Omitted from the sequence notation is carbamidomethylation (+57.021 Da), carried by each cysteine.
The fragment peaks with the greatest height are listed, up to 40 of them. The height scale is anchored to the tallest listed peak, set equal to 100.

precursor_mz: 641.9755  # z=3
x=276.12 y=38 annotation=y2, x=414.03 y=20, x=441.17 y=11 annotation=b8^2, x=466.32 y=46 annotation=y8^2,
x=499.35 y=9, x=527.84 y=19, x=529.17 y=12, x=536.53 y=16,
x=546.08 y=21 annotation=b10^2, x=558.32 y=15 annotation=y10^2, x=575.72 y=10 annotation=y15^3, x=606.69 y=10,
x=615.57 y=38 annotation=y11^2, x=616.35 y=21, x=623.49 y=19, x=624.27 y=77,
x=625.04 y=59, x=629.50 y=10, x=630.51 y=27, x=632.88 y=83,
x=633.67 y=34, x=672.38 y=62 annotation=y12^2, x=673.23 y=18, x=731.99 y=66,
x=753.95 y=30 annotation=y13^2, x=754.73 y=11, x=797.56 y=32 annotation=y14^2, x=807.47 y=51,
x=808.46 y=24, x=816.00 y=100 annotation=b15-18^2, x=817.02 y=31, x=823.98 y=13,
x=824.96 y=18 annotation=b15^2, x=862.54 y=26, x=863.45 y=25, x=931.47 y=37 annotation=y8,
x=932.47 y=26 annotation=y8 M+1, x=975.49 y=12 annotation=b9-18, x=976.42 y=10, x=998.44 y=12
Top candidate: QAMSYIDAIPAEDKDTR
How sure: very high, 99%
Runners-up: none
Mods: none | Molecular formula: C81H130N22O30S | Theoretical neutral mass: 1922.9044 Da | Precursor error: +0.1 ppm | Share of listed intensity explained: 41% | Cleavages seen: 10 of 16 | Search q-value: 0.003 | Neutral mass: 1922.905 Da | Residues the ladder does not order: Q1-A2, A11-D15, T16-R17

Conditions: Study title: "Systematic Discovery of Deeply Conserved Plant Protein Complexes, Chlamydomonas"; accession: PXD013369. Biological source: Chlamydomonas reinhardtii. Sample conditions: run type: fraction series; strain: UTEX 2337 (cell wall-less); material: whole cells; extract: nuclear extract (CelLytic PN kit); method: size exclusion fractionation (BioSep-SEC-s4000), Orbitrap Fusion; fraction: 14. Enzyme used for proteolysis: trypsin. Fragment masses are of low resolution, good to about 0.5 m/z.